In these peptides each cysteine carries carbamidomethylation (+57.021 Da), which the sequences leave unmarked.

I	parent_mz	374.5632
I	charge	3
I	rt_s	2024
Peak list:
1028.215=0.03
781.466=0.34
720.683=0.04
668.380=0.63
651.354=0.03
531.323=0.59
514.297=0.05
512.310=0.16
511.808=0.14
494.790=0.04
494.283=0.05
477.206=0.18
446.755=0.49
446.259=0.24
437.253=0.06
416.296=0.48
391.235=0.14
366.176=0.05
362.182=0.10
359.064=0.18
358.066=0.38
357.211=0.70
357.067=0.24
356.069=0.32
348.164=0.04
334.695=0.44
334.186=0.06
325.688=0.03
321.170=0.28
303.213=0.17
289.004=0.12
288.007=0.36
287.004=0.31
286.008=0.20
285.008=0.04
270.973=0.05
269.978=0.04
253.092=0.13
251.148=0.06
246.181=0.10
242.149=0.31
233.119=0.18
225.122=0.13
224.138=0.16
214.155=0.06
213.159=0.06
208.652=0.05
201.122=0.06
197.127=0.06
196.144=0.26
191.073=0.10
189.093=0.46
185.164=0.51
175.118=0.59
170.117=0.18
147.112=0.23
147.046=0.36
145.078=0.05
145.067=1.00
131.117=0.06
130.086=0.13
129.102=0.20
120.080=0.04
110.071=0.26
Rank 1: VLQLHDLKR 0.99
PTMs: none
Formula: C50H88N16O13
Theoretical neutral mass: 1120.6717 Da
Precursor error: -3.5 ppm
Share of listed intensity explained: 45%
Backbone bonds with an ion: 8 of 8
Protein: Cell surface glycoprotein MUC18 (MCAM, P43121)
Neutral mass: 1120.668 Da
Fragment ions:
mz,ion
110.071,imm. H
175.118,y1
185.164,a2
208.652,y3++
213.159,b2
303.213,y2
325.688,y5-H2O++
334.695,y5++
357.211,int DLK
366.176,int LHD
391.235,y6++
416.296,y3
446.259,y7-H2O++
446.755,y7-NH3++
511.808,y8++
512.310,y8++ M+1
514.297,y4-NH3
531.323,y4
651.354,y5-NH3
668.380,y5
781.466,y6

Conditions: The sample analysed here came from Homo sapiens. Acquired with HCD fragmentation.